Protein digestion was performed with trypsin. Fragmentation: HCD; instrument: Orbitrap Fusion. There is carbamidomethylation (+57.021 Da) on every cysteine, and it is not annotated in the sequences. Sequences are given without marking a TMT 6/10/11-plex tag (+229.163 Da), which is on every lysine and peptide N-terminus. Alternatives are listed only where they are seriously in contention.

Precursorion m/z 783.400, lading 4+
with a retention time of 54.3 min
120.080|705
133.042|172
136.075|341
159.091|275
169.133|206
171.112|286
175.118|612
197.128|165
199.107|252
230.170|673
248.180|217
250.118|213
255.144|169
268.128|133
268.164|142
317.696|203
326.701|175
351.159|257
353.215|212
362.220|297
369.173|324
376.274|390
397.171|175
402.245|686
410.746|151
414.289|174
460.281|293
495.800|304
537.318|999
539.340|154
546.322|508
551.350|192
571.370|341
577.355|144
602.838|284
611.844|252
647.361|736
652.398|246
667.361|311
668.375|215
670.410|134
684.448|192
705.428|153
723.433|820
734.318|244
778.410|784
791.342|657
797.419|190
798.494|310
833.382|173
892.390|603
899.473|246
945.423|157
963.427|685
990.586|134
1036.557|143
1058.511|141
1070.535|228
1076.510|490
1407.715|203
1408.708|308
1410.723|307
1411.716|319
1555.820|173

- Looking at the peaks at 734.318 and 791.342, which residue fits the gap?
  The step is 57.024; glycine (G) has residue mass 57.021 and matches it.

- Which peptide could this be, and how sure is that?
  AIHTAPVATMAFDPTSTLLATGGCDGAVR
Posterior probability: 99%

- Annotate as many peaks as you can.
  537.318 [b9-H2O++], 723.433 [b5], 778.410 [b13++], 647.361 [b11++], 120.080 [F immonium], 402.245 [y4], 963.427 [y10], 230.170 [whole tag], 791.342 [y8], 175.118 [y1], 892.390 [y9], 546.322 [b9++], 1076.510 [y11], 495.800 [b8++], 362.220 [b5++], 460.281 [b7++], 171.112 [int. VA], 602.838 [b10-H2O++], 199.107 [int. PT], 611.844 [b10++], 652.398 [b4], 734.318 [y7], 353.215 [b5-H2O++], 169.133 [int. PV-CO], 317.696 [b4-H2O++], 551.350 [b3], 326.701 [b4++], 414.289 [b2], 1555.820 [b13], 133.042 [C(cam) immonium], 197.128 [int. PV], 945.423 [y10-H2O], 705.428 [b5-H2O], 410.746 [b6++], 268.164 [int. APV], 1058.511 [y11-H2O], 990.586 [b8]

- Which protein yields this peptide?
  Transducin beta-like protein 3 (TBL3, Q12788), residues 106 to 134.